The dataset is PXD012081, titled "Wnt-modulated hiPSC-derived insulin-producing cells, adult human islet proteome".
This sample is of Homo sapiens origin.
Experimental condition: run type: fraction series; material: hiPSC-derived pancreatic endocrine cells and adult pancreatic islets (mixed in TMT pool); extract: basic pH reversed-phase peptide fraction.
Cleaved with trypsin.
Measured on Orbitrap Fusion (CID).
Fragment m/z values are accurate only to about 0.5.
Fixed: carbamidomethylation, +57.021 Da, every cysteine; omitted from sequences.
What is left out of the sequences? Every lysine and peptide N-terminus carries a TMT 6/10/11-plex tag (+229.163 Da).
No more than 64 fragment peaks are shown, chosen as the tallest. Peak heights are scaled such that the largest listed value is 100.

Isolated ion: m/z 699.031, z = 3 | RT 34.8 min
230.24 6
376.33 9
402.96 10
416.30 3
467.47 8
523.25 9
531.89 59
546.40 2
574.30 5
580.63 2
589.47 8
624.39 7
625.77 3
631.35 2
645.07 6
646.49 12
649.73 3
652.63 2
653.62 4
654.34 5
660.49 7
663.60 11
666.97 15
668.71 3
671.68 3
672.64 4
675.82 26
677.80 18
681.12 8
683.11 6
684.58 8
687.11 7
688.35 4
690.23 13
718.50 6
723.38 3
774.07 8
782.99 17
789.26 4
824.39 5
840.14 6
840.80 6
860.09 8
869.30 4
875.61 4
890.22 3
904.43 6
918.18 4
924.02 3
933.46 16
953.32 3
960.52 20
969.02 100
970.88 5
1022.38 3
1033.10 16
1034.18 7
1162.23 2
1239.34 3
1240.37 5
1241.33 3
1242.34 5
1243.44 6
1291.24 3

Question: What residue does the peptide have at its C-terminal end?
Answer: Lysine [K].

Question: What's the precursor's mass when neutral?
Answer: The calculation (m/z − 1.00728) × 3 returns 2094.071 Da.

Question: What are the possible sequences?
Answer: WDEEEDEEAKK (confidence 0.99)

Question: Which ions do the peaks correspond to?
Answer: y1 (376.33), y3^2 (402.96), b1 (416.30), y5-NH3^2 or y5-H2O^2 (523.25), y5^2 (531.89), y6^2 (589.47), b8^2 (646.49), y8^2 (718.50), y9-H2O^2 (774.07), y9^2 (782.99), b4 (789.26), y4 (933.46)

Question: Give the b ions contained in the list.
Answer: b1, b4 and b8.

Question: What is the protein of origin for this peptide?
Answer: Filamin-A (FLNA, P21333), residues 155 to 165.